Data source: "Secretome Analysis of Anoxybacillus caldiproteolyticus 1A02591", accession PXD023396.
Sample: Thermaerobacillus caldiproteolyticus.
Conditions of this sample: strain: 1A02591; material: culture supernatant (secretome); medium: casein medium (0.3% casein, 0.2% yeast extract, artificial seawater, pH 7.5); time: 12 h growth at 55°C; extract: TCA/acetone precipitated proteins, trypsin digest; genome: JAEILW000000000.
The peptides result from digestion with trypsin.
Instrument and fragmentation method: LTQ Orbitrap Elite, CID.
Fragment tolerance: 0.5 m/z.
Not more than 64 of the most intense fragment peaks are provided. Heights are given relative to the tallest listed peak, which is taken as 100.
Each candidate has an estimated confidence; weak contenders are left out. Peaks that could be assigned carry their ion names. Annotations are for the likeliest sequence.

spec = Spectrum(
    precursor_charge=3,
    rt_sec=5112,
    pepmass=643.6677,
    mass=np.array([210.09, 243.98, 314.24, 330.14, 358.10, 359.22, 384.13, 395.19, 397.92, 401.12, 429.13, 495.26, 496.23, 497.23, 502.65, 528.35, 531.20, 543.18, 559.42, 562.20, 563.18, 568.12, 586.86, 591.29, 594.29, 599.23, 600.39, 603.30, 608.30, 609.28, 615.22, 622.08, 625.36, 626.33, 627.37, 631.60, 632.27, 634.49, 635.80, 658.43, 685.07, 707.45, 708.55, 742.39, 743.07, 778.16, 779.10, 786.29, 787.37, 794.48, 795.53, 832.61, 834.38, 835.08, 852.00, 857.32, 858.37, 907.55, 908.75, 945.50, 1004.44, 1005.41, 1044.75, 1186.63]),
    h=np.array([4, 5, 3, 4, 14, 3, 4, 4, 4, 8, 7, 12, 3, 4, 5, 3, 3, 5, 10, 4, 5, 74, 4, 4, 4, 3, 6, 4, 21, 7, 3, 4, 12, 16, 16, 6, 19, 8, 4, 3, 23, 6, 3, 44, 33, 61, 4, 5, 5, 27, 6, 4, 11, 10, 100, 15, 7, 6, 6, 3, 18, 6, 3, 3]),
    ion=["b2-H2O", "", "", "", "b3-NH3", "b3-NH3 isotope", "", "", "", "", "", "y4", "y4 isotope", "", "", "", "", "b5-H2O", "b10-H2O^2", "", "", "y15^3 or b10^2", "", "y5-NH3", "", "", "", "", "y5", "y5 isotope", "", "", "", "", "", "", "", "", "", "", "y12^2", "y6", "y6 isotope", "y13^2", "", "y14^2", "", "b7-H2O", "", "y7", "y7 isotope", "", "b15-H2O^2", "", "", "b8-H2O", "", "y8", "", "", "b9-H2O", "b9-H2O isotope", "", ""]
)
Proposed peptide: QVFADNEAFLSVLNHPK
Posterior probability: 99%
Not ruled out: none found
PTMs: none
Backbone bonds with an ion: 8 of 16
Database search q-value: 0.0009
Precursor neutral mass: 1927.981 Da
Stretches of unproven order: Q1-F3, N6-F9, N14-K17